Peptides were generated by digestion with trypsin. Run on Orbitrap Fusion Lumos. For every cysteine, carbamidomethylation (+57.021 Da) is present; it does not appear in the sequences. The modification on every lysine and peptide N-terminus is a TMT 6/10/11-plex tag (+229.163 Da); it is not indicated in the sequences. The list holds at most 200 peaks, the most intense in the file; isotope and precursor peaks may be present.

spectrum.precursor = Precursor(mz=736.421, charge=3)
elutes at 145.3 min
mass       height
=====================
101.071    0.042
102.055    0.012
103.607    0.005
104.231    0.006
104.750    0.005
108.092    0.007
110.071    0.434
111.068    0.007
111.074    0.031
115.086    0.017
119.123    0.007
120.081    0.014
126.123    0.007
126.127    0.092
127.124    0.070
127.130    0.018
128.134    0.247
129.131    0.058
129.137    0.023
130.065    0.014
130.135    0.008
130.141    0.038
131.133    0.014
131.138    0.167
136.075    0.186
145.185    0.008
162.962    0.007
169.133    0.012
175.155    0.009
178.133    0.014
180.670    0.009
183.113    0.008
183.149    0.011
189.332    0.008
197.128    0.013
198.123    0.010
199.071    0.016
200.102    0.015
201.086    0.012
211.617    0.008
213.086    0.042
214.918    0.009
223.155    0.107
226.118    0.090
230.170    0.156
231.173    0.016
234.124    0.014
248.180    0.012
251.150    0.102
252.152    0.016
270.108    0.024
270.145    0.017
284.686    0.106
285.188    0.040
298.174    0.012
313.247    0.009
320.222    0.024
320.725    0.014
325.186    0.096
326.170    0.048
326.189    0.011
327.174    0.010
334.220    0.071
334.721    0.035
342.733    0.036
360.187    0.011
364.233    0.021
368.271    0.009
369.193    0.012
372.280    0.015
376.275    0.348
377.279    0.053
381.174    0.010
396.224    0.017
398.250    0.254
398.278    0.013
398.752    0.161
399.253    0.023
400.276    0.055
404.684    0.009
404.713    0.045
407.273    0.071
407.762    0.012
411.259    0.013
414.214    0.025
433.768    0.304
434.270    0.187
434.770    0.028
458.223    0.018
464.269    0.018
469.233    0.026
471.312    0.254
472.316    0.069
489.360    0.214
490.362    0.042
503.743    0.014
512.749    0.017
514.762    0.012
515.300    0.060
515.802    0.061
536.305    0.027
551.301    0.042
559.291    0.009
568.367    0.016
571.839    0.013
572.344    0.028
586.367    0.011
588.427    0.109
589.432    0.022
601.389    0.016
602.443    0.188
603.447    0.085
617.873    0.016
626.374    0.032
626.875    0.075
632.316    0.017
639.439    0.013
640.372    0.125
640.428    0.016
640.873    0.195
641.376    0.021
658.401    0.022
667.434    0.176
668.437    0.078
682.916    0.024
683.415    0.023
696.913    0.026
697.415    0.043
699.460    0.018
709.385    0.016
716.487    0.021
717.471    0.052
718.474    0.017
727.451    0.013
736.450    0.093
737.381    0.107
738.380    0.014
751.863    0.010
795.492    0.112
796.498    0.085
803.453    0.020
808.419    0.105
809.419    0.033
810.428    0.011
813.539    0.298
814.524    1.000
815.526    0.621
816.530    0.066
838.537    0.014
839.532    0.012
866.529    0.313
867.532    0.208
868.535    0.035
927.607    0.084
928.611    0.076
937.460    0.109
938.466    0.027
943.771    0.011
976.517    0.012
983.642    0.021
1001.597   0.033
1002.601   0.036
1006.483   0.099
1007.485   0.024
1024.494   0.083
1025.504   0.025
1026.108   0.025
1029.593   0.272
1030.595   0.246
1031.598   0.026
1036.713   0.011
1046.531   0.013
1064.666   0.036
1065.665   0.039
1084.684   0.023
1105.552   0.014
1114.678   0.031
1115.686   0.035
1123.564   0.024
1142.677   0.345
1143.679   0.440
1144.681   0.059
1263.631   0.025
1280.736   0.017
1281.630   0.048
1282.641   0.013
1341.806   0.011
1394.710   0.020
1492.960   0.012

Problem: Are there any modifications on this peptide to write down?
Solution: Negative.

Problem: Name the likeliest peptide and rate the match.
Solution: YASWAESVTGLPQVIK
Estimated confidence: 99%

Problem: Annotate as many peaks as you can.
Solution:
376.275: y1
813.539: y5
128.134: tag reporter
489.360: y2
136.075: imm. Y
131.138: tag reporter
230.170: cleaved tag
588.427: y3
937.460: b6
808.419: b5
1006.483: b7-H2O
325.186: internal PQV
126.127: tag reporter
1024.494: b7
407.273: y5(2+)
127.124: tag reporter
129.131: tag reporter
377.279: y1+i
1281.630: b10
101.071: imm. Q
490.362: y2+i
551.301: b3
130.141: tag reporter
809.419: b5+i
938.466: b6+i
1025.504: b7+i
1007.485: b7-H2O+i
1123.564: b8
129.137: tag reporter
1084.684: y8
589.432: y3+i
716.487: y4
983.642: y7
1394.710: b11
699.460: y4-NH3
464.269: b2
127.130: tag reporter
396.224: internal GLPQ
231.173: cleaved tag+i
131.133: tag reporter
1105.552: b8-H2O
1282.641: b10+i
102.055: imm. E
810.428: b5+2i
326.189: internal PQV+i
130.135: tag reporter
126.123: tag reporter

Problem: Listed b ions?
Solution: b2, b3, b5, b6, b7, b8, b10 and b11.